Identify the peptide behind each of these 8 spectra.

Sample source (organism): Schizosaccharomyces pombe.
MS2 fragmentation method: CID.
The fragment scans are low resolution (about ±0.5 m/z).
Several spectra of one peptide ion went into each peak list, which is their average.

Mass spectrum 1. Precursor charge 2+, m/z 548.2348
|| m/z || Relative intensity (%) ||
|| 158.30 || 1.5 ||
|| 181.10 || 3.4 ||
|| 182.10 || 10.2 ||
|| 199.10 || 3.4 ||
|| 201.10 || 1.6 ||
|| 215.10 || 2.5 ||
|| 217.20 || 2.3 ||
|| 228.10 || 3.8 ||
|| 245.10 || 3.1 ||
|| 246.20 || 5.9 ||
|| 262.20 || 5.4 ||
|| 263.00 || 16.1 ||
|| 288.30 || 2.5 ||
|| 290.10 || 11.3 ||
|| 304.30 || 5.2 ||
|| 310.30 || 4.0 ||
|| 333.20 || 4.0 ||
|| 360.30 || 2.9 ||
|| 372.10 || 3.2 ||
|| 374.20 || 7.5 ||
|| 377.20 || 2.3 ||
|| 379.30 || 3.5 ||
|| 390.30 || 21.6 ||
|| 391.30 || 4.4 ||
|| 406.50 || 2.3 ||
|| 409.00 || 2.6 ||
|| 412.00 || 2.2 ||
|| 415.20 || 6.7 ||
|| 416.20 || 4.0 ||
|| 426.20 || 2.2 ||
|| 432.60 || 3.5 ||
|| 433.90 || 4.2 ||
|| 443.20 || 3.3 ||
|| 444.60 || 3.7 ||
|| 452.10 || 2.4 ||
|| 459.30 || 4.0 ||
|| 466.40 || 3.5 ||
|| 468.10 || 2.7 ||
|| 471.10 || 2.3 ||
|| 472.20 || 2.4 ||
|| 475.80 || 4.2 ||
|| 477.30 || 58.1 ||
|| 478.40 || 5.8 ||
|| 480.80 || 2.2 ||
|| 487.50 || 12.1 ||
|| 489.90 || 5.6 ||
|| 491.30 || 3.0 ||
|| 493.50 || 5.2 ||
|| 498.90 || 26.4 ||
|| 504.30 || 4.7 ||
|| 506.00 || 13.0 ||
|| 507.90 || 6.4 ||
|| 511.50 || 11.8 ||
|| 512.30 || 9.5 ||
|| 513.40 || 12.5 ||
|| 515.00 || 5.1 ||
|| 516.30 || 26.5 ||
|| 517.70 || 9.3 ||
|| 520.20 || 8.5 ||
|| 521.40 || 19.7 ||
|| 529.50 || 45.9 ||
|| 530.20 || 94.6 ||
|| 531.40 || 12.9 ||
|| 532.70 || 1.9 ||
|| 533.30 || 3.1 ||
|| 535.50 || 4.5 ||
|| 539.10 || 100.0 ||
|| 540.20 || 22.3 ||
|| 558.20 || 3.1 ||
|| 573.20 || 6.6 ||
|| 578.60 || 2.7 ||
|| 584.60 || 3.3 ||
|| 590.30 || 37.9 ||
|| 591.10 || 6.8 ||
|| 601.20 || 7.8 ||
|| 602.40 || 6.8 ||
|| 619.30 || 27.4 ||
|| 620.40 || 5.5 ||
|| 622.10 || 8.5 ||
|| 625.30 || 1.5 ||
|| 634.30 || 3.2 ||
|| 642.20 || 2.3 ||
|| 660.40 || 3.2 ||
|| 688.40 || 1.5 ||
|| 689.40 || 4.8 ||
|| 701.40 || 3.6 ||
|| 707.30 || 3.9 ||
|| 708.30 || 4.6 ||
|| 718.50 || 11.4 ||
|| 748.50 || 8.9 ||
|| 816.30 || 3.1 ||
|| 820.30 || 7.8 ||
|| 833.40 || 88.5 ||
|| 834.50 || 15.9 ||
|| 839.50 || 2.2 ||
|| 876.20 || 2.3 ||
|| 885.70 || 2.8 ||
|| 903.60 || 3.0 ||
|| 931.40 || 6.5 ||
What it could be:
#1 DM(+15.99)DQLSGGEK, probability 99%
PTMs: oxidation on M2
Calculated monoisotopic mass: 1094.4550 Da
Intensity explained: 44%
Cleavages seen: 7 of 9
Taxon: Schizosaccharomyces pombe
Fragment ions: 245.10 b2-H2O, 263.00 b2, 333.20 y3, 390.30 y4, 391.30 y4 M+1, 459.30 y5-H2O, 477.30 y5, 478.40 y5 M+1, 506.00 b4, 539.10 precursor-H2O 2+, 590.30 y6, 601.20 b5-H2O, 619.30 b5, 620.40 b5 M+1, 688.40 b6-H2O, 701.40 y7-NH3, 718.50 y7, 820.30 b8, 833.40 y8, 834.50 y8 M+1, 931.40 b9-H2O

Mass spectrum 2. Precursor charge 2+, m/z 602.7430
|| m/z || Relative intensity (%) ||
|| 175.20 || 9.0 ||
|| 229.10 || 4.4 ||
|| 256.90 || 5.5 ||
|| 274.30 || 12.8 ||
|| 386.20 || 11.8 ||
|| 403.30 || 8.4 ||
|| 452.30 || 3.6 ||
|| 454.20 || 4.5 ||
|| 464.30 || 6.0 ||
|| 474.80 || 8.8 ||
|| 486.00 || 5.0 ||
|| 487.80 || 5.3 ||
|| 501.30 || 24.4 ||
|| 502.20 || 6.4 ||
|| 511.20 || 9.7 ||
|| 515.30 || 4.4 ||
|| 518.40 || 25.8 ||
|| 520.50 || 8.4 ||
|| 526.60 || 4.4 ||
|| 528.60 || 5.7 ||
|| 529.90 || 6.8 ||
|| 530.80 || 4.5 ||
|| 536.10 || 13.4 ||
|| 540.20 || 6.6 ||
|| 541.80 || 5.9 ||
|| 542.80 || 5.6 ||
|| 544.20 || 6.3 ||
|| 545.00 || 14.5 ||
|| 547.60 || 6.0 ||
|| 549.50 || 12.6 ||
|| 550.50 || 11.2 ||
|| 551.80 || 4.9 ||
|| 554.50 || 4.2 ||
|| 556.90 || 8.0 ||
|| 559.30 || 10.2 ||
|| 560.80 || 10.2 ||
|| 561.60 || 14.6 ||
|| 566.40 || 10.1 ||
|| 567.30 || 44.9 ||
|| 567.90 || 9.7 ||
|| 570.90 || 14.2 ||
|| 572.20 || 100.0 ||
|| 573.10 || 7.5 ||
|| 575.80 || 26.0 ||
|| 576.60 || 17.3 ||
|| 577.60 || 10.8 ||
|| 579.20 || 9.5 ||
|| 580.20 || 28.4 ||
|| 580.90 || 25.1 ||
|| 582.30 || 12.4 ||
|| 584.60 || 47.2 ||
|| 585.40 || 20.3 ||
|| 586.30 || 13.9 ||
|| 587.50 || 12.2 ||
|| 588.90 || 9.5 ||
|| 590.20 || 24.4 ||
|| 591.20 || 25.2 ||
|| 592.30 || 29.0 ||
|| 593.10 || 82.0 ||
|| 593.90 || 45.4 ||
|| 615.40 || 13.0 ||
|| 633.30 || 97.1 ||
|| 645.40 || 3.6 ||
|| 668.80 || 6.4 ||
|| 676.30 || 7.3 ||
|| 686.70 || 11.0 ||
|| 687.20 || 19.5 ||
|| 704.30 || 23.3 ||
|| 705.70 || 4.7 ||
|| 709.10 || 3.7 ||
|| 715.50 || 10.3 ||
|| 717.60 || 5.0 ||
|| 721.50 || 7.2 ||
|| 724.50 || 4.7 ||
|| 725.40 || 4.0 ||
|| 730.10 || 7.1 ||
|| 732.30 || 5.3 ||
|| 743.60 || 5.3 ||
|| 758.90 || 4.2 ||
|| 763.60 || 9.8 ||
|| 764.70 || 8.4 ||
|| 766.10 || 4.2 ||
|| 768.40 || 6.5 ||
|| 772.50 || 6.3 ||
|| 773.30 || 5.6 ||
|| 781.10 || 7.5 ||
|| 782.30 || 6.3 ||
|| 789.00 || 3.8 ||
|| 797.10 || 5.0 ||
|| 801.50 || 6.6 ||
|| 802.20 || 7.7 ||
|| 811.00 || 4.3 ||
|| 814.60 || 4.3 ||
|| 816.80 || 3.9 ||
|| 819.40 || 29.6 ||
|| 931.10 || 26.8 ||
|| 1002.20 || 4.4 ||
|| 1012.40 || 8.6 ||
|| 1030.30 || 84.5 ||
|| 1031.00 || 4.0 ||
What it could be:
#1 C(+39.99)LEDADDEVR, probability 99%
PTMs: cyclised carbamidomethylation on C1
Calculated monoisotopic mass: 1203.4714 Da
Intensity explained: 35%
Cleavages seen: 8 of 9
Taxon: Schizosaccharomyces pombe
Fragment ions: 175.20 y1, 229.10 a2, 274.30 y2, 386.20 b3, 403.30 y3, 474.80 y8 2+, 501.30 b4 or y4-NH3, 518.40 y4, 572.20 b5, 573.10 b5 M+1, 633.30 y5, 687.20 b6, 704.30 y6, 819.40 y7, 931.10 b8, 1012.40 b9-H2O, 1030.30 b9

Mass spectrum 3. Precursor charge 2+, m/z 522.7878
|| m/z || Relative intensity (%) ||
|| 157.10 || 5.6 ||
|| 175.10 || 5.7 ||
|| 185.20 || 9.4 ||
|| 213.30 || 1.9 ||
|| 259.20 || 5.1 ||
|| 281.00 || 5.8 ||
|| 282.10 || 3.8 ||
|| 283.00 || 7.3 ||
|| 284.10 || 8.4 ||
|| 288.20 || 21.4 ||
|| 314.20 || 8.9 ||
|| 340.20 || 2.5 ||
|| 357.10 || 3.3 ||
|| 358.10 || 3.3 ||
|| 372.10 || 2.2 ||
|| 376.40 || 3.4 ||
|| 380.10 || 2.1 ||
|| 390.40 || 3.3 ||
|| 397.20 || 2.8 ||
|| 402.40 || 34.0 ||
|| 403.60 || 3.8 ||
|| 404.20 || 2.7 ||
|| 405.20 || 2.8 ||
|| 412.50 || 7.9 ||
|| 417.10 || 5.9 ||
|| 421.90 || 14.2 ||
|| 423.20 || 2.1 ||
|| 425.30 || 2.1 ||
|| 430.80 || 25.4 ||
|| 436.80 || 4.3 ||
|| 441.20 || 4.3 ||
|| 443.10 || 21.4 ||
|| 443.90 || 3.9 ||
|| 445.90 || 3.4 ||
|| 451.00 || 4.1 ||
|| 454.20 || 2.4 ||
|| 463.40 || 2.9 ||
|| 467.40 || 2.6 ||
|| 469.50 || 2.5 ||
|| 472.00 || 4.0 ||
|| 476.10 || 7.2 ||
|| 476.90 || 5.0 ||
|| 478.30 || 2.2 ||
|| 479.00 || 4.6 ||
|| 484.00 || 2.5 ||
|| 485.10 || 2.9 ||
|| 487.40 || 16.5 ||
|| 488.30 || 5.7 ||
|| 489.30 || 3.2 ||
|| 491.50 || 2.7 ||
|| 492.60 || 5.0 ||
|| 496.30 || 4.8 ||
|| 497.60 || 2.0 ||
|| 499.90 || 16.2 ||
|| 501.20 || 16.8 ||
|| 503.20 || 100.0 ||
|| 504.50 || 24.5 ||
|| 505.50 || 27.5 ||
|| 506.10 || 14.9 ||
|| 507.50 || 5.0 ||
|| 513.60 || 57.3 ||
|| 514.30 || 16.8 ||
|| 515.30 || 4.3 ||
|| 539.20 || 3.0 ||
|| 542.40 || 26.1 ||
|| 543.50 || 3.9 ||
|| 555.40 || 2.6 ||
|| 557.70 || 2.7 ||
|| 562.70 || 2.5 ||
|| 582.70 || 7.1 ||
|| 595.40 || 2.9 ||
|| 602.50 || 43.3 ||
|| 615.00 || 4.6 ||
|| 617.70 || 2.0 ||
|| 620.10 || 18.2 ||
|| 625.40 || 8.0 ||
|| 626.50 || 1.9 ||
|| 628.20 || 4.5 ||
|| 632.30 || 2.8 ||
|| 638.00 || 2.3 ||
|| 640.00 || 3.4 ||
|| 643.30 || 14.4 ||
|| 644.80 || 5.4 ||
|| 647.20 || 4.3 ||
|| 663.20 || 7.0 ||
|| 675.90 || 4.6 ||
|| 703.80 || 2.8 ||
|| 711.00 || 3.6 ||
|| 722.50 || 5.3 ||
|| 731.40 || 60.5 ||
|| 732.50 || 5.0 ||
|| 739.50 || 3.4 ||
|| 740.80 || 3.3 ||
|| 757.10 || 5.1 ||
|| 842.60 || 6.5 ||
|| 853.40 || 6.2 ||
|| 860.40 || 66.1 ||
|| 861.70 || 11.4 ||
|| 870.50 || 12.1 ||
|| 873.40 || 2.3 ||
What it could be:
#1 ALEEVTNLR, probability 99%
PTMs: none
Calculated monoisotopic mass: 1043.5611 Da
Intensity explained: 57%
Cleavages seen: 8 of 8
Taxon: Schizosaccharomyces pombe
Fragment ions: 175.10 y1, 185.20 b2, 288.20 y2, 314.20 b3, 402.40 y3, 421.90 y7-H2O 2+, 425.30 b4-H2O, 430.80 y7 2+, 443.10 b4, 487.40 y8 2+, 503.20 y4, 513.60 precursor-H2O 2+, 542.40 b5, 543.50 b5 M+1, 602.50 y5, 625.40 b6-H2O, 626.50 b6-H2O M+1, 643.30 b6, 731.40 y6, 732.50 y6 M+1, 853.40 b8-NH3, 860.40 y7, 870.50 b8

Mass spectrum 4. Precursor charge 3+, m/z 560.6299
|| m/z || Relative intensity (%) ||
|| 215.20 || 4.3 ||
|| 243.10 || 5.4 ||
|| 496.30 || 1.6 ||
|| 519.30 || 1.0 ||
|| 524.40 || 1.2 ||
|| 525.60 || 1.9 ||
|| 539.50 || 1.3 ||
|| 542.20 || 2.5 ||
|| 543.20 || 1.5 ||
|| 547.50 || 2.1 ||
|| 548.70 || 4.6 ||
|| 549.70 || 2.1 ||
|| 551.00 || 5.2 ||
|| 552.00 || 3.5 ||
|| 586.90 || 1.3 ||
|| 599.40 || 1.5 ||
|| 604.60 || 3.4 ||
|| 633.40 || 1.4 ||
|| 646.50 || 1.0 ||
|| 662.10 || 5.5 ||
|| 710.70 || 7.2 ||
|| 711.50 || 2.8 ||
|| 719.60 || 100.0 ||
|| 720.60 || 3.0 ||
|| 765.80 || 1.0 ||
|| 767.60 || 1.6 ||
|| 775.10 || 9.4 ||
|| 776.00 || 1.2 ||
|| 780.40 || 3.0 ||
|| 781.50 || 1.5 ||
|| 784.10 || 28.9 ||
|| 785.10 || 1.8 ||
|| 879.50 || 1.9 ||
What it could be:
#1 IEDDNTLVFHVHLK, probability 99%
PTMs: none
Calculated monoisotopic mass: 1678.8679 Da
Intensity explained: 74%
Cleavages seen: 7 of 13
Fragment ions: 215.20 a2, 547.50 y9 2+, 604.60 y10 2+, 662.10 y11 2+, 719.60 y12 2+, 775.10 y13-H2O 2+, 780.40 y6, 781.50 y6 M+1, 784.10 y13 2+, 879.50 y7

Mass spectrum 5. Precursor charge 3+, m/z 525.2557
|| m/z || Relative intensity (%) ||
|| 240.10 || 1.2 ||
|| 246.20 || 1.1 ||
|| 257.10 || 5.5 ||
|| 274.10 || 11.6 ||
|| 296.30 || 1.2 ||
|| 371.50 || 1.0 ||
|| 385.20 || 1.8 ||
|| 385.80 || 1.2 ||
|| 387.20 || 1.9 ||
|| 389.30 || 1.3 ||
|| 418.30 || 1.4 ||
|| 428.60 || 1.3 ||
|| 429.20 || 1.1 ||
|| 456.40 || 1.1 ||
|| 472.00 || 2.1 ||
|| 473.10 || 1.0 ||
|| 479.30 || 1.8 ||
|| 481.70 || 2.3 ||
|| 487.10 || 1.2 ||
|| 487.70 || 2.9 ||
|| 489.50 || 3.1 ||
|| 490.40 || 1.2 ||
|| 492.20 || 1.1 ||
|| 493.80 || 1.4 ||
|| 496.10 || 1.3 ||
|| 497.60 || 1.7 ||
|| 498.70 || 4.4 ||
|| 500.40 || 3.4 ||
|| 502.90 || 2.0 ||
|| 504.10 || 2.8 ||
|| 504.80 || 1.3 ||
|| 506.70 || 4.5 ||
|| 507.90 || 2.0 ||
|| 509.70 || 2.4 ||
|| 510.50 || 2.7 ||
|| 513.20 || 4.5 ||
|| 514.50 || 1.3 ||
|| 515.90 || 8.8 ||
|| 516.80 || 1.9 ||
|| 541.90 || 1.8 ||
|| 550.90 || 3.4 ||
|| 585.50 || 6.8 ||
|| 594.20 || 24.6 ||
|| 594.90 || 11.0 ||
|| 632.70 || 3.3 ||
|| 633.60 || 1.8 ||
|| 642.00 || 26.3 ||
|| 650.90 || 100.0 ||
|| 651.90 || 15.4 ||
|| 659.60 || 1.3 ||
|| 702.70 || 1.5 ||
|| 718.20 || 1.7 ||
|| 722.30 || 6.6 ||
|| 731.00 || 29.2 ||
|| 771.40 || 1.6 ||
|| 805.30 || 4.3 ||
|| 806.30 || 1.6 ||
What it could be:
#1 IC(+57.02)ISTGHSAEEIEK, probability 99%
PTMs: carbamidomethylation on C2
Calculated monoisotopic mass: 1572.7454 Da
Intensity explained: 61%
Cleavages seen: 6 of 13
Taxon: Schizosaccharomyces pombe
Fragment ions: 274.10 b2, 472.00 y8 2+, 487.70 y13 3+, 550.90 y10 2+, 594.20 y11 2+, 642.00 y12-H2O 2+, 650.90 y12 2+, 731.00 y13 2+, 805.30 y7, 806.30 y7 M+1

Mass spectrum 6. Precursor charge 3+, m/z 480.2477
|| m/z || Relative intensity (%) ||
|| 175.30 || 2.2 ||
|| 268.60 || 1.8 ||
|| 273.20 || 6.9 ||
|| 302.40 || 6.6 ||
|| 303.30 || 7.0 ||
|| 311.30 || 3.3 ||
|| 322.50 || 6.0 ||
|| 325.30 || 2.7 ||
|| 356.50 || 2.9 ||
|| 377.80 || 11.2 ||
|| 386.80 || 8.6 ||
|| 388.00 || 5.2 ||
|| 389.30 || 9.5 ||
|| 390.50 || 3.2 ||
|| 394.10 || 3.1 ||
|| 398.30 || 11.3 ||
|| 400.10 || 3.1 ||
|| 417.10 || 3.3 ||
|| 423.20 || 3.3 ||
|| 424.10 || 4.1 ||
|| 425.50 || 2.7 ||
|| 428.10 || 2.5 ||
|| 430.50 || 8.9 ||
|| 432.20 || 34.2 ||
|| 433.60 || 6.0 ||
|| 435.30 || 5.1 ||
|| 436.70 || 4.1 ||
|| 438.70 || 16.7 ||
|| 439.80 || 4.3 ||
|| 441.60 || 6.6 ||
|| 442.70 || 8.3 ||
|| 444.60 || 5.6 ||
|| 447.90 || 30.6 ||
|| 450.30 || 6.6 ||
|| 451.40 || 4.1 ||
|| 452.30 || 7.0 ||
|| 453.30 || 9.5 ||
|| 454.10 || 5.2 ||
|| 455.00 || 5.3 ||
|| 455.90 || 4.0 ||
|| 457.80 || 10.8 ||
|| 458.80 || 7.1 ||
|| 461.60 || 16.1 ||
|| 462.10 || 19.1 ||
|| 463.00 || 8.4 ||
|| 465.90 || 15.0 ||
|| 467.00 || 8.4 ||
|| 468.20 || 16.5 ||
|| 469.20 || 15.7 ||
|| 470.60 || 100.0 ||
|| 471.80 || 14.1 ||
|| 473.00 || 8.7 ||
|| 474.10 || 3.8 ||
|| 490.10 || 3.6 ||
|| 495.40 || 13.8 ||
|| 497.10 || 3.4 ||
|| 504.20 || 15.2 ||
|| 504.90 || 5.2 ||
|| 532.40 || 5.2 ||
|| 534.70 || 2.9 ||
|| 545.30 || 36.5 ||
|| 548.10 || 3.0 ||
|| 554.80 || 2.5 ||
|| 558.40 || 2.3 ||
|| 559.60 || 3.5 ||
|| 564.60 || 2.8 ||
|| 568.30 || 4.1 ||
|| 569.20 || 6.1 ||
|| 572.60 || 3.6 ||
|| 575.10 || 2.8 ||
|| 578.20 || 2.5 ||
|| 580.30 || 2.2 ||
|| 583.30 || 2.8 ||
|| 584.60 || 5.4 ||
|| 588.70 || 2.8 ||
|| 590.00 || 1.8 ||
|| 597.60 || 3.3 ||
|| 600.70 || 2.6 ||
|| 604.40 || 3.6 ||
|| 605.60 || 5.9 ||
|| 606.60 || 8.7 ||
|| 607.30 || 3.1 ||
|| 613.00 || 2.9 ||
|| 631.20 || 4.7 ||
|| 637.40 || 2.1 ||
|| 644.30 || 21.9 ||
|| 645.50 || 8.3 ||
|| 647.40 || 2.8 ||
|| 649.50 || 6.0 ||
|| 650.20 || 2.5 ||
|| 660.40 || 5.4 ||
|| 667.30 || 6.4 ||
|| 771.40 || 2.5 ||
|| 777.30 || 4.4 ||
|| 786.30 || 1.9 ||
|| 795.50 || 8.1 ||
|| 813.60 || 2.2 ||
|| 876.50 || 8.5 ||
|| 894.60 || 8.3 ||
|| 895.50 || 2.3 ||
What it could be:
#1 EVHDSVQVLEQR, probability 99%
PTMs: none
Calculated monoisotopic mass: 1437.7212 Da
Intensity explained: 32%
Cleavages seen: 6 of 11
Taxon: Schizosaccharomyces pombe
Fragment ions: 303.30 y2, 377.80 y6-H2O 2+, 386.80 y6 2+, 389.30 b7-H2O 2+, 398.30 b7 2+, 432.20 y3, 438.70 b8-H2O 2+, 447.90 b8 2+, 495.40 b9-H2O 2+, 504.20 b9 2+, 545.30 y4, 568.30 b5, 644.30 y5, 667.30 b6, 795.50 b7, 876.50 b8-H2O, 894.60 b8, 895.50 b8 M+1

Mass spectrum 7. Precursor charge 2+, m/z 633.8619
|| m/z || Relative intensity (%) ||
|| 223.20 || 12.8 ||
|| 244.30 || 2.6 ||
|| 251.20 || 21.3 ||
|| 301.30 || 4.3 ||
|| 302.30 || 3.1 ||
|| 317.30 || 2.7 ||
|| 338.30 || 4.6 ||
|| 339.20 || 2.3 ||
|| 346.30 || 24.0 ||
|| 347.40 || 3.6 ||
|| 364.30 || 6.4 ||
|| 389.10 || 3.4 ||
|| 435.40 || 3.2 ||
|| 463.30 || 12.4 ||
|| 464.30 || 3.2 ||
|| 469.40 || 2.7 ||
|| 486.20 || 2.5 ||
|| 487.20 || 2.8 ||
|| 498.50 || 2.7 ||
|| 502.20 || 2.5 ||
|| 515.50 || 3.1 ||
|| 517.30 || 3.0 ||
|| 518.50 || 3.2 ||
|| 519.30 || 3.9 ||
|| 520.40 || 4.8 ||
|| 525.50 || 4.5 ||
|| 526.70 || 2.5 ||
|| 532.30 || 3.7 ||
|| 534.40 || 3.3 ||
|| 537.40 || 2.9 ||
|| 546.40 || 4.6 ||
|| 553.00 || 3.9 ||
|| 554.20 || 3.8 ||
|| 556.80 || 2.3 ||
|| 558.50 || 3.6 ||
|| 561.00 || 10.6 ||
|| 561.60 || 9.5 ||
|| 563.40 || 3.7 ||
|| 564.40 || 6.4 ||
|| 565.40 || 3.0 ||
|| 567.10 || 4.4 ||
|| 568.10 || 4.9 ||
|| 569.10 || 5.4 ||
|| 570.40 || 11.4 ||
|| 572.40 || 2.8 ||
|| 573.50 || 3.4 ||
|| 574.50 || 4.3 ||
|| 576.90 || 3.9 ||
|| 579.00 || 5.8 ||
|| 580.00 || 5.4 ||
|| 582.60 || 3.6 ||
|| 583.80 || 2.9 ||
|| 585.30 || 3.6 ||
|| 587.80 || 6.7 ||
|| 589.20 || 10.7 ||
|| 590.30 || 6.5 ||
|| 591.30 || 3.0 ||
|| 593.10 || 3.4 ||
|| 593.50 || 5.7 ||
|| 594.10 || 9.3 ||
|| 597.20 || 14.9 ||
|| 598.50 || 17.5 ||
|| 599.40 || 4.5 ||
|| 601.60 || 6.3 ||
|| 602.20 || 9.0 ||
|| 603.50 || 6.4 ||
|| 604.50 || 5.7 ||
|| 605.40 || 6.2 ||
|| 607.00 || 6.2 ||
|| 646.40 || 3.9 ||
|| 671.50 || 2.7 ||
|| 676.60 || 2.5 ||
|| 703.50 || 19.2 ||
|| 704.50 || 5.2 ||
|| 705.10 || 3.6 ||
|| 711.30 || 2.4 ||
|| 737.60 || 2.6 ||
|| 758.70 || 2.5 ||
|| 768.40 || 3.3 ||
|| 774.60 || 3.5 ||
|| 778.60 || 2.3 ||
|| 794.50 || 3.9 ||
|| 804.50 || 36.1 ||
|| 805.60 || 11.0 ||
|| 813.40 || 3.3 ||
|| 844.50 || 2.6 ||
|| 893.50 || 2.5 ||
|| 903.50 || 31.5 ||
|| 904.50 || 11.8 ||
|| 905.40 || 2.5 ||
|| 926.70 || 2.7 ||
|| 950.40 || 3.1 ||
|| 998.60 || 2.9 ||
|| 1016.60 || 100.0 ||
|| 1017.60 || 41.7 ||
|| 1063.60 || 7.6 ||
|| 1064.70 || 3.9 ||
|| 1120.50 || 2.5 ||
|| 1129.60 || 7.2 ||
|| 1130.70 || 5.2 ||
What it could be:
#1 HILVTGGSQGLGK, probability 99%
PTMs: none
Calculated monoisotopic mass: 1265.7092 Da
Intensity explained: 56%
Cleavages seen: 11 of 12
Taxon: Schizosaccharomyces pombe
Fragment ions: 223.20 a2, 251.20 b2, 317.30 y3, 346.30 b3-H2O, 364.30 b3, 435.40 a4, 463.30 b4, 464.30 b4 M+1, 546.40 b5-H2O, 561.00 b12 2+, 564.40 b5, 589.20 y6, 646.40 y7, 703.50 y8, 704.50 y8 M+1, 804.50 y9, 805.60 y9 M+1, 893.50 b9, 903.50 y10, 904.50 y10 M+1, 998.60 y11-H2O, 1016.60 y11, 1017.60 y11 M+1, 1063.60 b11, 1064.70 b11 M+1, 1129.60 y12, 1130.70 y12 M+1

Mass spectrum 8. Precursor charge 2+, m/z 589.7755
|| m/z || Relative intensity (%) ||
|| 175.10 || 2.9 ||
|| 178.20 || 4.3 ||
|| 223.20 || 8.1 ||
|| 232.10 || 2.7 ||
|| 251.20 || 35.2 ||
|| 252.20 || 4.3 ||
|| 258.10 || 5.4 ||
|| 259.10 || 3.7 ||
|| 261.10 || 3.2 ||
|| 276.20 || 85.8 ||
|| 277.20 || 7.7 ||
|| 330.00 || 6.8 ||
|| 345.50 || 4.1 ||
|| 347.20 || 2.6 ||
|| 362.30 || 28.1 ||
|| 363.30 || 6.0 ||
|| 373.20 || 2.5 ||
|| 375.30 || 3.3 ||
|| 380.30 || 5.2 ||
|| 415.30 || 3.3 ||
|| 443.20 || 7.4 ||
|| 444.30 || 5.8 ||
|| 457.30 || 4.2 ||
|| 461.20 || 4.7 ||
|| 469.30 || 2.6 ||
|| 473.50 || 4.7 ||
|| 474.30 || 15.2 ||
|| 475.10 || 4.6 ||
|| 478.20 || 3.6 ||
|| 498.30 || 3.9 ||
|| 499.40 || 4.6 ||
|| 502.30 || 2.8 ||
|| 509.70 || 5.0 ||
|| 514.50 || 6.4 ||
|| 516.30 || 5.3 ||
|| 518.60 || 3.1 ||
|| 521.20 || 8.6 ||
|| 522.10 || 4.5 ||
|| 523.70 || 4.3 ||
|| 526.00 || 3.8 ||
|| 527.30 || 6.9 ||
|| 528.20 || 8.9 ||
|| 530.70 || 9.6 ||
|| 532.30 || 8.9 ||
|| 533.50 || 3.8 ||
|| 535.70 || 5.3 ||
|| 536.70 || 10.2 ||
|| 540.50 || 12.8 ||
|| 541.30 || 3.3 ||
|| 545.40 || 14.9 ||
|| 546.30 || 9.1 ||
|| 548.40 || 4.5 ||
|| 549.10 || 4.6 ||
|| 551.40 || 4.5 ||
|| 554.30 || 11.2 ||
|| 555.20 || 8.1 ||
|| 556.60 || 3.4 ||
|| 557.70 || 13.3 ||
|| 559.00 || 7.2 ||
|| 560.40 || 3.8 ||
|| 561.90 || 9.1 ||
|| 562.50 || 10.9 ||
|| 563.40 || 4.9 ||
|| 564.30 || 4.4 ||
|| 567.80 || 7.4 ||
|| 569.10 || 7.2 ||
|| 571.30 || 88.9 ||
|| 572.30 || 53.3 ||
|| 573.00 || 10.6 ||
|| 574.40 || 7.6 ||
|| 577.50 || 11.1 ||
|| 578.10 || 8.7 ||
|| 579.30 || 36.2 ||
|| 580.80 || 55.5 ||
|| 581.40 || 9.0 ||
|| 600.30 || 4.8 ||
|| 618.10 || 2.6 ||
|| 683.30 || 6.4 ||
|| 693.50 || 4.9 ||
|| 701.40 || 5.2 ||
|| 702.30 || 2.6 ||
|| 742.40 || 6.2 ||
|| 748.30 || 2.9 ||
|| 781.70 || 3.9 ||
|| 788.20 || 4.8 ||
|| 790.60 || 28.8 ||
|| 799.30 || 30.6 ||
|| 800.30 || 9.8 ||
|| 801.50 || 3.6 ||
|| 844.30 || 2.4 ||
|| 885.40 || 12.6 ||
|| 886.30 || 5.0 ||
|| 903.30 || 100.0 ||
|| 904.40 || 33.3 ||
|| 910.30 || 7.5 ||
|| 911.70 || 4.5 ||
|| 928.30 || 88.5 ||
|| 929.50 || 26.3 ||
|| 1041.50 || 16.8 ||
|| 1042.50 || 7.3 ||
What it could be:
#1 HLEGYTSDTR, probability 99%
PTMs: none
Calculated monoisotopic mass: 1177.5364 Da
Intensity explained: 50%
Cleavages seen: 8 of 9
Taxon: Schizosaccharomyces pombe
Fragment ions: 175.10 y1, 223.20 a2, 251.20 b2, 276.20 y2, 362.30 b3-H2O, 363.30 b3-H2O M+1, 373.20 y3-H2O, 380.30 b3, 461.20 y4-NH3, 478.20 y4, 521.20 y9 2+, 579.30 y5, 580.80 precursor-H2O 2+, 600.30 b5, 683.30 b6-H2O, 701.40 b6, 702.30 b6 M+1, 742.40 y6, 799.30 y7, 800.30 y7 M+1, 885.40 b8-H2O, 886.30 b8-H2O M+1, 903.30 b8, 904.40 b8 M+1, 928.30 y8, 1041.50 y9, 1042.50 y9 M+1